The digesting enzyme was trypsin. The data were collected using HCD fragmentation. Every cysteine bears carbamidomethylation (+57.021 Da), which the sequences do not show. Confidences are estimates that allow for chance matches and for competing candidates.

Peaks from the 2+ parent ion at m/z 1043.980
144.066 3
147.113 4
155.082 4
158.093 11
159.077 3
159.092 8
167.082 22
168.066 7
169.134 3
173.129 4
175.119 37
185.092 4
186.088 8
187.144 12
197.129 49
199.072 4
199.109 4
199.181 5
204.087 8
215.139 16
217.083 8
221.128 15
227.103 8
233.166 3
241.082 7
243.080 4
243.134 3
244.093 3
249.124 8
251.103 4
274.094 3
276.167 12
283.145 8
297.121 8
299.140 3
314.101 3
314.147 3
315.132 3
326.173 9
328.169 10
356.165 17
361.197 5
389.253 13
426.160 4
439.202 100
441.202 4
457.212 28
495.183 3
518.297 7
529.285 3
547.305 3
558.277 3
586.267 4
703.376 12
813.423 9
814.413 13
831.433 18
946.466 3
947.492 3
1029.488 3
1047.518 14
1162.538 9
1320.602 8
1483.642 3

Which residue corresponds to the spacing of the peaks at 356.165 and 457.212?
Between the peaks lies a gap of 101.047, matching threonine (T), for which the residue mass is 101.048.

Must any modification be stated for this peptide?
Yes. Mods: cyclisation to pyroglutamate on the N-terminus.

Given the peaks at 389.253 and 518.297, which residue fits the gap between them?
The distance between the peaks is 129.044, which fits the residue mass of glutamate (E), 129.043.

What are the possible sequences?
[Gln->pyro-Glu]-QMLTFYSADTDQGQELTR
Confidence in the match: 0.99
Not ruled out: n/a

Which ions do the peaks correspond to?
{"y1-17": 158.093, "internal SA": 159.077, "y1": 175.119, "internal QG": 186.088, "internal LT-28": 187.144, "internal LT-18": 197.129, "internal DT-18": 199.072, "internal LT": 215.139, "internal DT": 217.083, "internal TF-28": 221.128, "b2": 243.080, "internal EL": 243.134, "internal DQ": 244.093, "internal TF": 249.124, "internal YS": 251.103, "y2": 276.167, "internal GQE-18": 297.121, "internal QGQ": 314.147, "internal GQE": 315.132, "a3": 328.169, "b3": 356.165, "y3": 389.253, "b4-18": 439.202, "b4": 457.212, "y4": 518.297, "b5-18": 586.267, "y6": 703.376, "y7-18": 813.423, "y7-17": 814.413, "y7": 831.433, "y8": 946.466, "y9-18": 1029.488, "y9": 1047.518, "y10": 1162.538, "y12": 1320.602}

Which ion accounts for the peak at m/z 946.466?
The ion at m/z 946.466 is y8, corresponding to the last 8 residues (DQGQELTR), charge 1+.

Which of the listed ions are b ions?
b2, b3 and b4.

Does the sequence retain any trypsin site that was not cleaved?
No missed cleavages.

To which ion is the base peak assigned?
Ion: b4-18. m/z: 439.202. Corresponds to the first 4 residues (QMLT), charge 1+ after loss of water.